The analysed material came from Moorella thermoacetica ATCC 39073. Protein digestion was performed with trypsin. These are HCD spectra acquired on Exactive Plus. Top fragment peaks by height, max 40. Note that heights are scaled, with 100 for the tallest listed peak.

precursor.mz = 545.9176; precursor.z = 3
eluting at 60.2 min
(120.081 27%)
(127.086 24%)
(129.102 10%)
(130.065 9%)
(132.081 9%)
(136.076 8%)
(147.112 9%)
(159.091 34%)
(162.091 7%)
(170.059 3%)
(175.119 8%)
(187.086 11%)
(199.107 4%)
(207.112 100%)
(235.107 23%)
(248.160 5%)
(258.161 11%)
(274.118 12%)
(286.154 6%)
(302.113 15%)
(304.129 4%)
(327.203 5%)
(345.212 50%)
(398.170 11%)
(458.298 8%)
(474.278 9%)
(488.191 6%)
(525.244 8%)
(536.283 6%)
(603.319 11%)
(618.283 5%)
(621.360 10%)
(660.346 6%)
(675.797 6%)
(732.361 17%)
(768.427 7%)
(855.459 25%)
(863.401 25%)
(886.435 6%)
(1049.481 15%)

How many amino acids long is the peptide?
A total of 12 residues.

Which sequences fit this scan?
VWDWWMEEGKNR (99%)

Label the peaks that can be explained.
159.091 [W immonium], 175.119 [y1], 258.161 [a2], 286.154 [b2], 474.278 [y4], 488.191 [internal WDW], 525.244 [y8++], 603.319 [y5], 618.283 [y9++], 675.797 [y10++], 732.361 [y6], 863.401 [y7], 1049.481 [y8]

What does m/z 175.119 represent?
The peak at m/z 175.119 belongs to y1, i.e. the last residue (R), charge 1+.

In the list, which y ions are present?
y1, y4, y5, y6, y7, y8, y9 and y10.